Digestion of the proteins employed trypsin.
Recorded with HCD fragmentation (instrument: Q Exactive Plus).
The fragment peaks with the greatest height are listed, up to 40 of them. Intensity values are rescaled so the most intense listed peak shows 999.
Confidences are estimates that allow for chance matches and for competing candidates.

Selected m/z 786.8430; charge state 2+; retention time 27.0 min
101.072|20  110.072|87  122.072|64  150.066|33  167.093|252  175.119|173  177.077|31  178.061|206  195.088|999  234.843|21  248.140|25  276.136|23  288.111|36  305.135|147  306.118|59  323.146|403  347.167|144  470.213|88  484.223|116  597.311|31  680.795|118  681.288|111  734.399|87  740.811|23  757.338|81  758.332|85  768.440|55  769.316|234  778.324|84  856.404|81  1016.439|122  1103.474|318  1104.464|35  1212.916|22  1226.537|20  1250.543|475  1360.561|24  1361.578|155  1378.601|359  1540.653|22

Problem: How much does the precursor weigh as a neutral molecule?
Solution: 1571.671 Da = 2 × (m/z − 1.00728).

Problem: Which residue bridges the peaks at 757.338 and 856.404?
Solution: The step is 99.066; valine (V) has residue mass 99.068 and matches it.

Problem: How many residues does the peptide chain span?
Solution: A total of 13 residues.

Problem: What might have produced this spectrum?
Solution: GHQFSC(cam)VC(cam)LHGDR
Reliability: near certain
Could also be: n/a

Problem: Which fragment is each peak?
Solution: 101.07 Imm-Q, 110.07 Imm-H, 167.09 a2, 175.12 y1, 177.08 b2-H2O, 195.09 b2, 248.14 int QF-CO, 276.14 int QF, 305.14 b3-H2O, 306.12 b3-NH3, 323.15 b3, 347.17 y3, 470.21 b4, 484.22 y4, 597.31 y5, 680.80 y11-H2O(2+), 681.29 y11-NH3(2+), 757.34 y6, 758.33 y12(2+), 778.32 prec-NH3(2+), 856.40 y7, 1016.44 y8, 1103.47 y9, 1250.54 y10, 1361.58 y11-NH3, 1378.60 y11

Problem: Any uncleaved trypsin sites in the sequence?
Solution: No missed sites.